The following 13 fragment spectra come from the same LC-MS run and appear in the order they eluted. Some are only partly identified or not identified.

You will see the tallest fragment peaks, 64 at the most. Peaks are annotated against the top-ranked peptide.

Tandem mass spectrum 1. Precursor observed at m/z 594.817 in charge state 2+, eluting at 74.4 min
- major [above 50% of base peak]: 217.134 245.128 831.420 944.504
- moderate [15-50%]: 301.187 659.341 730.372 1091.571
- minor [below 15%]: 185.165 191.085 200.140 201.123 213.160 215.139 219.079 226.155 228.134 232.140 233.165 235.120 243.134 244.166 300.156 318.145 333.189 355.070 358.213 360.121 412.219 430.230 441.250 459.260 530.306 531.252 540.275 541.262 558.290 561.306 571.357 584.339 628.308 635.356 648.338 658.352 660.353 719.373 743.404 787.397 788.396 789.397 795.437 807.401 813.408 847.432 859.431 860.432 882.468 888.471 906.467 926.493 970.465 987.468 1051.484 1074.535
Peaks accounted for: 200.140 = y2-H2O; 201.123 = y2-NH3; 215.139 = a2; 243.134 = b2; 301.187 = y3-CH4SO; 561.306 = y5; 584.339 = y6-CH4SO; 648.338 = y6; 719.373 = y7; 847.432 = y8
Best candidate: ELVQASPVM(ox)AK [0.90]
Formula: C51H89N13O17S
Protein: Chaperone protein HtpG (htpG, Q8KE61)
Order taken from the database: E1-L2, P7-K11

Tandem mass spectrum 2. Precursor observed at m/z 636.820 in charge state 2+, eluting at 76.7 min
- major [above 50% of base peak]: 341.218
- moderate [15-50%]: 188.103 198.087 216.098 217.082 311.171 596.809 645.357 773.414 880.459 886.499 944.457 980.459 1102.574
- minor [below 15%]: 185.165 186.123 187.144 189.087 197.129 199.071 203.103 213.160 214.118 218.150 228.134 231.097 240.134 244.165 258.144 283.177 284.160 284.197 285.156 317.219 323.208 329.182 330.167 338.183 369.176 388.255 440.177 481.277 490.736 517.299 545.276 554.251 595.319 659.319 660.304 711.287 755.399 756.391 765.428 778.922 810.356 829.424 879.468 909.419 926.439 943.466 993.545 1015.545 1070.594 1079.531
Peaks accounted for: 330.167 = b3; 338.183 = y2; 755.399 = y5; 926.439 = y7-NH3; 943.466 = y7
Best candidate: SLESTNRFYR [0.65]; or NTINGLNGM(ox)PPK with an M+1 precursor [0.20]
Another sequence also explains some of the peaks.
Probable co-eluting peptide: GISELQQEAVAK [z=2] - 218.150 = y2; 258.144 = b3; 317.219 = y3; 388.255 = y4; 517.299 = y5; 645.357 = y6; 756.391 = b7; 773.414 = y7; 886.499 = y8; 1015.545 = y9; 1102.574 = y10

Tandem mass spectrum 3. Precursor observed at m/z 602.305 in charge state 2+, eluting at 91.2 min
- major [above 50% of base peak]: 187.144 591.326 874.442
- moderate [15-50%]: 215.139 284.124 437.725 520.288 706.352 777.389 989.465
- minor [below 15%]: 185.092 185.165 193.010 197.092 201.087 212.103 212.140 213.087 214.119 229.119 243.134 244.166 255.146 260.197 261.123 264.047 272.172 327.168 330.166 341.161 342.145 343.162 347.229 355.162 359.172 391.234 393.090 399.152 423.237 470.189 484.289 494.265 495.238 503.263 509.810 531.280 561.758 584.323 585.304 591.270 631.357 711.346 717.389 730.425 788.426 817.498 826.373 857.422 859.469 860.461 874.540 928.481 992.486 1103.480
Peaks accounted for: 185.092 = internal DP-CO; 187.144 = a2; 213.087 = internal DP; 215.139 = b2; 229.119 = internal LD; 284.124 = internal DPA; 330.166 = b3; 355.162 = internal PADA; 399.152 = internal DPAD; 423.237 = y3; 437.725 = y8^2+; 495.238 = y9^2+; 503.263 = y4-NH3; 520.288 = y4; 591.326 = y5; 706.352 = y6; 777.389 = y7; 857.422 = y8-NH3; 874.442 = y8; 989.465 = y9
Best candidate: TLDPADAPTFR [0.99]
Formula: C53H82N14O18
Protein: Pyruvate, phosphate dikinase (ppd, Q8KBV0)
Order taken from the database: T1-L2, T9-R11

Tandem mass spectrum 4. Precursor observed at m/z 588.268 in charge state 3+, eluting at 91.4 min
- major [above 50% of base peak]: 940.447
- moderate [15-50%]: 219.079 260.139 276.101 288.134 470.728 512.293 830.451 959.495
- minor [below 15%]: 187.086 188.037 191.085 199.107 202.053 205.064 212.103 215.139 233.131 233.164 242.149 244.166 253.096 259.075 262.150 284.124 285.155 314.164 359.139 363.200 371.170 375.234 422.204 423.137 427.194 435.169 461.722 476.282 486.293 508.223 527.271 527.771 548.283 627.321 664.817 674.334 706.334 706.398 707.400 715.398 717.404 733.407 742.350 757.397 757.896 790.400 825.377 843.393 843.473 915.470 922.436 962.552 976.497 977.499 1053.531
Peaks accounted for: 191.085 = internal M(ox)A-CO; 199.107 = internal PT; 205.064 = internal GM(ox); 219.079 = internal M(ox)A; 260.139 = a2; 262.150 = y2; 276.101 = internal M(ox)AG; 288.134 = b2; 314.164 = y5^2+; 371.170 = b3-CH4SO; 375.234 = y3; 422.204 = y7^2+; 423.137 = internal M(ox)AGM(ox); 435.169 = b3; 461.722 = y8-H2O^2+; 470.728 = y8^2+; 512.293 = y4; 527.271 = y9^2+; 527.771 = y9^2+ 13C; 627.321 = y5; 664.817 = y12^2+; 742.350 = y6; 825.377 = y7-H2O; 843.393 = y7; 922.436 = y8-H2O; 940.447 = y8; 1053.531 = y9
Best candidate: TWM(ox)AGM(ox)LPTDDHLSR [0.99]
Formula: C74H115N21O25S2
Protein: Probable phosphoketolase (CT1524, Q8KCA0)
Order taken from the database: T1-W2, A4-M6, S14-R15

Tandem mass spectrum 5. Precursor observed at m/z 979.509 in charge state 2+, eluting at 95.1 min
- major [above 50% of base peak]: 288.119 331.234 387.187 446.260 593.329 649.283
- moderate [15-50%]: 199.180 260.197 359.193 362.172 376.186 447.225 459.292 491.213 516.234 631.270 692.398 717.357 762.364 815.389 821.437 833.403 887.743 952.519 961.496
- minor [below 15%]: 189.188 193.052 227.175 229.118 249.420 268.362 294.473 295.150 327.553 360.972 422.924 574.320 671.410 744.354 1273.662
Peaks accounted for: 199.180 = a2; 227.175 = b2; 260.197 = y2; 459.292 = y4; 574.320 = y5; 952.519 = y8; 1273.662 = y11
Best candidate: LLTQNDTGYHQLDAQLK [0.90]
Formula: C85H136N24O29
Protein: Peptidyl-prolyl cis-trans isomerase, PpiC-type (CT0203, Q8KFW7)
Order taken from the database: T3-D6, T7-Y9, H10-L12, A14-Q15, L16-K17

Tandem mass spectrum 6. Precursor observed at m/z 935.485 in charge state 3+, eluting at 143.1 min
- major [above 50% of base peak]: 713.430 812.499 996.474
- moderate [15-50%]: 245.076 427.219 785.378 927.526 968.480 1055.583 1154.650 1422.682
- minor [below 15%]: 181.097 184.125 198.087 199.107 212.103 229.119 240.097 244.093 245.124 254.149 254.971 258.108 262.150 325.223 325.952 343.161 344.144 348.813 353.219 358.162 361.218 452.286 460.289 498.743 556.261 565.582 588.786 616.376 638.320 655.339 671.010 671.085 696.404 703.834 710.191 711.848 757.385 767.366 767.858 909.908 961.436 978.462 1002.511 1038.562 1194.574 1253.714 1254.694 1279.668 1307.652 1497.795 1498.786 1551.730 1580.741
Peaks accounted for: 181.097 = internal PT-H2O; 199.107 = internal PT; 212.103 = internal PN; 229.119 = internal LD; 240.097 = b2-H2O; 244.093 = internal QD; 245.076 = internal DE; 245.124 = y2-NH3; 254.149 = internal VPG; 258.108 = b2; 262.150 = y2; 343.161 = internal VQD; 344.144 = internal DEV; 353.219 = internal VPGV; 358.162 = internal LDE; 361.218 = y3; 427.219 = internal PTLD; 452.286 = internal PGVVV; 460.289 = y4; 498.743 = b8^2+; 556.261 = internal PTLDE; 588.786 = b10-H2O^2+; 616.376 = y6; 638.320 = b5-H2O; 696.404 = y7-NH3; 711.848 = b12^2+; 713.430 = y7; 757.385 = a6; 767.366 = b6-H2O; 767.858 = b13-NH3^2+; 785.378 = b6; 812.499 = y8; 927.526 = y9; 968.480 = a8; 978.462 = b8-H2O; 996.474 = b8; 1038.562 = y10-NH3; 1055.583 = y10; 1154.650 = y11; 1194.574 = b10; 1253.714 = y12; 1279.668 = a11; 1307.652 = b11; 1422.682 = b12; 1497.795 = y14; 1498.786 = y14 13C; 1551.730 = b13
Best candidate: EQIREEPNPTLDEVVQDVPGVVVSR [0.99]
Formula: C120H198N34O43
Protein: Ferric siderophore receptor, putative, TonB receptor family (CT1953, Q8KB41)
Order taken from the database: E1-Q2, I3-E6, P7-N8, P9-T10, G20-V21, S24-R25

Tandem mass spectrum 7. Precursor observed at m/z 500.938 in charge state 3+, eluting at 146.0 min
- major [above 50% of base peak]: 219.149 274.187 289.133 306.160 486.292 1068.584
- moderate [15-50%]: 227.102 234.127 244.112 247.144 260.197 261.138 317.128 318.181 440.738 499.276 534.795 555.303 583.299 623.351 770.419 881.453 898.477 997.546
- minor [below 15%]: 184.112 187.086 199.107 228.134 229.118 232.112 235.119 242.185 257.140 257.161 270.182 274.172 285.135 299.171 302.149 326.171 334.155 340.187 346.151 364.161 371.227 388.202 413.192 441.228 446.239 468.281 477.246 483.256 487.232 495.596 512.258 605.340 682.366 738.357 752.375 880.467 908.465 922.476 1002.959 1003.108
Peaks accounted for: 199.107 = internal PE-CO; 219.149 = internal FV-CO; 227.102 = internal PE; 228.134 = internal VQ; 235.119 = internal HP; 242.185 = y2-H2O; 247.144 = internal FV; 257.140 = internal FH-CO; 260.197 = y2; 270.182 = internal VAV; 285.135 = internal FH; 299.171 = internal AVQ; 306.160 = a2; 318.181 = internal FVA; 334.155 = b2; 340.187 = internal PEL; 346.151 = internal HPE-H2O; 364.161 = internal HPE; 371.227 = y3-H2O; 413.192 = internal QFH; 440.738 = y7-H2O^2+; 441.228 = y7-NH3^2+; 446.239 = internal AVQF; 468.281 = y4-H2O; 477.246 = internal HPEL; 486.292 = y4; 499.276 = y8^2+; 512.258 = internal VQFH; 534.795 = y9^2+; 605.340 = y5-H2O; 623.351 = y5; 770.419 = y6; 880.467 = y7-H2O; 881.453 = y7-NH3; 898.477 = y7; 997.546 = y8; 1068.584 = y9
Best candidate: WFVAVQFHPELK [0.99]
Formula: C75H105N17O16
Protein: CTP synthase (pyrG, P59040)
Order taken from the database: W1-F2, P9-E10, L11-K12

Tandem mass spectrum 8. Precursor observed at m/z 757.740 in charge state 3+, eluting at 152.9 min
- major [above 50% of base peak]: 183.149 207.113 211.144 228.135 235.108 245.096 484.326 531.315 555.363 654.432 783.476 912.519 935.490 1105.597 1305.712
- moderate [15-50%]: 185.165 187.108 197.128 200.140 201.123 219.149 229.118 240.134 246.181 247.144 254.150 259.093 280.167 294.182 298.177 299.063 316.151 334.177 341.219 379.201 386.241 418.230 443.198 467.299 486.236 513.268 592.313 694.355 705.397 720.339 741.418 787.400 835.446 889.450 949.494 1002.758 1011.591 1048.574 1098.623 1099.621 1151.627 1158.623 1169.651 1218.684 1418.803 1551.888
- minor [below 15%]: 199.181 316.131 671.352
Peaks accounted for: 219.149 = a2; 247.144 = b2; 316.131 = internal APM(ox); 316.151 = internal SVE; 443.198 = internal PM(ox)PT; 467.299 = y4-NH3; 484.326 = y4; 555.363 = y5; 654.432 = y6; 720.339 = b7; 783.476 = y7; 912.519 = y8; 1011.591 = y9; 1098.623 = y10; 1099.621 = y10 13C; 1151.627 = y11-H2O; 1169.651 = y11; 1551.888 = y15
Best candidate: VFASAPM(ox)PTAIASVEEVAPIVR [0.90]
Formula: C102H167N25O31S
Protein: Oxidoreductase, short-chain dehydrogenase/reductase family (CT1774, Q8KBL2)
Order taken from the database: V1-F2, A3-M7, P8-I11, P19-R22

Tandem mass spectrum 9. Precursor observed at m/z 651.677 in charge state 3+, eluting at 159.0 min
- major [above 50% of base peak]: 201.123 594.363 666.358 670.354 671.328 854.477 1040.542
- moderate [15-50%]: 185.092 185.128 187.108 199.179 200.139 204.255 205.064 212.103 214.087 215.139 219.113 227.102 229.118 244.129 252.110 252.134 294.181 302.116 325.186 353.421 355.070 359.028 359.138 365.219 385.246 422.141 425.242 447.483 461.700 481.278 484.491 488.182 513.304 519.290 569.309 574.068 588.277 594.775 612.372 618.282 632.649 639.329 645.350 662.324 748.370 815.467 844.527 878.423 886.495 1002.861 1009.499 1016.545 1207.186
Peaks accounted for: 294.181 = y2; 302.116 = internal PGM(ox); 325.186 = internal AVPG; 359.138 = internal PGM(ox)G; 365.219 = y3; 385.246 = internal SLLA; 425.242 = b4-NH3; 488.182 = internal PGM(ox)GE; 513.304 = b5; 569.309 = y5; 594.363 = b6-H2O; 612.372 = b6; 639.329 = y13-CH4SO^2+; 662.324 = y13-H2O^2+; 670.354 = y6; 671.328 = y13^2+; 854.477 = y8; 1040.542 = y10
Best candidate: QSLLAVPGM(ox)GEAITGFAFK [0.90]
Formula: C89H141N21O26S
Protein: Peptidyl-prolyl cis-trans isomerase, PpiC-type (CT0203, Q8KFW7)
Order taken from the database: Q1-A5, P7-M9, G10-E11, A12-I13, G15-F16, F18-K19

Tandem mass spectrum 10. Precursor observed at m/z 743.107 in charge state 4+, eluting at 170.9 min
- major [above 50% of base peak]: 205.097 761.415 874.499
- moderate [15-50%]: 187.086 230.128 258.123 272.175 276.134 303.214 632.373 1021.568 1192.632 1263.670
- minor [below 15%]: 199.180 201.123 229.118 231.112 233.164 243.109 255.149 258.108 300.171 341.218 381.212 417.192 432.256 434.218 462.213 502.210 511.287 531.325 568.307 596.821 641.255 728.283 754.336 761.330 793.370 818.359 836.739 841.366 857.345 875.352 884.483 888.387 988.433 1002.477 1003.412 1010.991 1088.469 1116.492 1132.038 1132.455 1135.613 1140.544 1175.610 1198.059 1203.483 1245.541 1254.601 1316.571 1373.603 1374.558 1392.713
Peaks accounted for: 187.086 = b2-H2O; 201.123 = internal TV; 205.097 = b2; 229.118 = internal LD; 243.109 = internal AGN; 258.108 = internal QE; 258.123 = b3-H2O; 272.175 = internal WL-CO; 276.134 = b3; 300.171 = internal WL; 303.214 = y2; 381.212 = y6^2+; 432.256 = y3; 434.218 = a4; 462.213 = b4; 511.287 = y8^2+; 531.325 = y4; 568.307 = y9^2+; 596.821 = y10^2+; 632.373 = y5; 761.415 = y6; 836.739 = y22^3+; 874.499 = y7; 1002.477 = y17-NH3^2+; 1010.991 = y17^2+; 1021.568 = y8; 1132.038 = y20-NH3^2+; 1135.613 = y9; 1140.544 = y20^2+; 1175.610 = y10-NH3; 1192.632 = y10; 1198.059 = y21^2+; 1254.601 = y22^2+; 1263.670 = y11; 1392.713 = y12
Best candidate: GFAWLDTGTHESFQEAGNFIETVEKR [0.99]
Formula: C133H193N35O43
Protein: Glucose-1-phosphate thymidylyltransferase (rfbA, Q8KFM1)
Order taken from the database: G1-F2, T7-T9, H10-Q14, K25-R26

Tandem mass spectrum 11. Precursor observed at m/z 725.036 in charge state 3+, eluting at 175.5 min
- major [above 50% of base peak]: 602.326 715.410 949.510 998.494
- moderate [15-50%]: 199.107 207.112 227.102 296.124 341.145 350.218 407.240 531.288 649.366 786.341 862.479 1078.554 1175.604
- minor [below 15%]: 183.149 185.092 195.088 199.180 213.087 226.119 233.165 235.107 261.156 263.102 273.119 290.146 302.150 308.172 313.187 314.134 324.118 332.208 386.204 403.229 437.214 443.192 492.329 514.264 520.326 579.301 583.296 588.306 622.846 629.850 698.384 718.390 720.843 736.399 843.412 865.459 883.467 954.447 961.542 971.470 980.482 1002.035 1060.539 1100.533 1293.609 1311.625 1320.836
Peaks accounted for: 185.092 = internal DP-CO; 195.088 = internal HG; 199.107 = internal PE-CO; 207.112 = internal SF-CO; 213.087 = internal DP; 227.102 = internal PE; 235.107 = internal SF; 263.102 = internal FD; 273.119 = y2-NH3; 290.146 = y2; 296.124 = internal PES-H2O; 308.172 = internal HGI; 313.187 = internal IAQ; 314.134 = internal PES; 332.208 = b3-H2O; 350.218 = b3; 386.204 = y3-NH3; 403.229 = y3; 407.240 = b4; 437.214 = internal HGIE; 492.329 = a5; 514.264 = y4-NH3; 520.326 = b5; 531.288 = y4; 579.301 = y10-H2O^2+; 588.306 = y10^2+; 602.326 = y5; 649.366 = b6; 698.384 = y6-NH3; 715.410 = y6; 718.390 = b7-H2O; 720.843 = b13-H2O^2+; 736.399 = b7; 862.479 = y7; 865.459 = b8-H2O; 883.467 = b8; 949.510 = y8; 980.482 = b9-H2O; 998.494 = b9; 1060.539 = y9-H2O; 1078.554 = y9; 1175.604 = y10; 1293.609 = b12-H2O; 1311.625 = b12
Best candidate: LVHGIESFDPESFIAQLDR [0.99]
Formula: C98H149N25O31
Protein: DUF1015 domain-containing protein (CT0137, Q8KG31)
Order taken from the database: L1-H3, D18-R19
Probable co-eluting peptide: IPGFPIVLHGASSVPQDLVQM(ox)INAHGGK [z=4] - 261.156 = y3; 583.296 = y6; 843.412 = y8; 971.470 = y9

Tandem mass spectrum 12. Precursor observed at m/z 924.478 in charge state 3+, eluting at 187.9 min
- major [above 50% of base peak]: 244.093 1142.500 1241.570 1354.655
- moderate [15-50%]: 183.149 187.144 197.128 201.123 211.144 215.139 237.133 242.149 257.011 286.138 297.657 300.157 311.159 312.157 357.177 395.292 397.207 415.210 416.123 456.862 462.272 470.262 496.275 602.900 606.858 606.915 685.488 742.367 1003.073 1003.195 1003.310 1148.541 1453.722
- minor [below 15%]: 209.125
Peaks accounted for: 244.093 = b3; 286.138 = internal GDL; 357.177 = b4; 470.262 = b5; 742.367 = y5; 1142.500 = y9; 1241.570 = y10; 1354.655 = y11; 1453.722 = y12
Best candidate: AGDLLQIELLDHVIVGNNDWFSFR [0.90]
Formula: C127H191N33O37
Protein: UPF0758 protein CT0611 (CT0611, Q8KES1)
Order taken from the database: A1-D3, Q6-H12, G16-D19, W20-R24

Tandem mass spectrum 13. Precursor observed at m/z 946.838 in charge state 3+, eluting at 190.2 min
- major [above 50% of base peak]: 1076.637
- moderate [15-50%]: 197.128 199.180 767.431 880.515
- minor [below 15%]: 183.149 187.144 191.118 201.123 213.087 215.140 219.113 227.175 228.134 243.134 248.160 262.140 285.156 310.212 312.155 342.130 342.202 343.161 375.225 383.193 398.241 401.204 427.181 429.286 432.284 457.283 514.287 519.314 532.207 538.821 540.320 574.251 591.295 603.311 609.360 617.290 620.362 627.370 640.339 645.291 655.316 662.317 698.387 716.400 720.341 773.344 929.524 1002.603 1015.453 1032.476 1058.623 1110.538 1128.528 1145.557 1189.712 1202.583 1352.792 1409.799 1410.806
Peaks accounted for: 187.144 = internal LT-CO; 191.118 = a2; 197.128 = internal PV; 215.140 = internal LT; 219.113 = b2; 228.134 = internal NL; 248.160 = y2; 285.156 = internal LGN; 310.212 = internal IPV; 343.161 = internal DNL; 398.241 = internal LGNI; 432.284 = y4; 457.283 = internal PVIF; 519.314 = y5; 532.207 = b5-NH3; 538.821 = y10^2+; 620.362 = y6; 645.291 = b6-NH3; 662.317 = b6; 767.431 = y7; 773.344 = b7-NH3; 880.515 = y8; 1015.453 = b9-NH3; 1032.476 = b9; 1058.623 = y10-H2O; 1076.637 = y10; 1128.528 = b10-NH3; 1145.557 = b10; 1189.712 = y11; 1202.583 = b11; 1352.792 = y12; 1409.799 = y13; 1410.806 = y13 13C
Best candidate: AFTDNLQNQLGNIGYIPVIFTSALTK [0.99]
Formula: C130H204N32O39
Protein: GTPase Der (der, Q8KBK3)
Order taken from the database: A1-F2, T3-L6, Q7-Q9, N12-I13, P17-V18, A23-L24, T25-K26
Probable co-eluting peptide: LIDLTAILEETIEEM(ox)EEQESELDK [z=3] - 227.175 = b2; 262.140 = y2; 342.202 = b3; 375.225 = y3; 591.295 = y5; 627.370 = b6; 720.341 = y6

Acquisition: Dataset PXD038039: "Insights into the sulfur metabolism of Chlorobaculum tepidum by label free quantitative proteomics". Derived from Chlorobaculum tepidum TLS. Conditions of this sample: material: whole cell lysate; time: 40 hours post incubation. The proteins underwent trypsin digestion. For these spectra the fragmentation method was HCD.